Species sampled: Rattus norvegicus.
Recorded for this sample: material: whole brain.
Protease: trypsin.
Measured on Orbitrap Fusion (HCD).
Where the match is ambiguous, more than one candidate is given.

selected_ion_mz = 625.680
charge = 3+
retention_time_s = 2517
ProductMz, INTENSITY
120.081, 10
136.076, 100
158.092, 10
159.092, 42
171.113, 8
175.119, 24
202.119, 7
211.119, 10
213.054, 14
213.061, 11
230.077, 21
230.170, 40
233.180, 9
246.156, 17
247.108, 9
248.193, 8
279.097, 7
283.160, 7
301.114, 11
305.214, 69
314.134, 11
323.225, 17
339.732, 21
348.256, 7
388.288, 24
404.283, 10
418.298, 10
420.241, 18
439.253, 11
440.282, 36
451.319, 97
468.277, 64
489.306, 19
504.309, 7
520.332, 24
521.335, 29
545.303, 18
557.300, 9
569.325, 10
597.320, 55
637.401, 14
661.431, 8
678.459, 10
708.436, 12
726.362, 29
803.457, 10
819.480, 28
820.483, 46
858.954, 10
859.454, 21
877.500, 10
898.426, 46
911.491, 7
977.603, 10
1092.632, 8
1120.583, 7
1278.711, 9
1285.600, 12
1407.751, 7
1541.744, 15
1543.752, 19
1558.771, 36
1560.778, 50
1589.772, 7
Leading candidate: (+304.21)-YEWDVAEARK(+304.21) (secure, 99%)
Elemental formula: C73[13C]14H133N17[15N]4O24 | Theoretical neutral mass: 1874.0183 Da | Matched intensity: 45% | Backbone bonds with an ion: 6 of 9 | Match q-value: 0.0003 | Precursor neutral mass: 1874.018 Da | Order not fixed by the main ion series: V5-E7, A8-R9
Assignments: 136.076 -> immonium Y, 159.092 -> immonium W, 305.214 -> whole tag, 339.732 -> y(3)++, 440.282 -> a(1), 451.319 -> y(1), 468.277 -> b(1), 489.306 -> y(6)++, 569.325 -> a(2), 597.320 -> b(2), 661.431 -> y(3)-NH3, 678.459 -> y(3), 898.426 -> b(4), 977.603 -> y(6), 1092.632 -> y(7), 1278.711 -> y(8), 1407.751 -> y(9)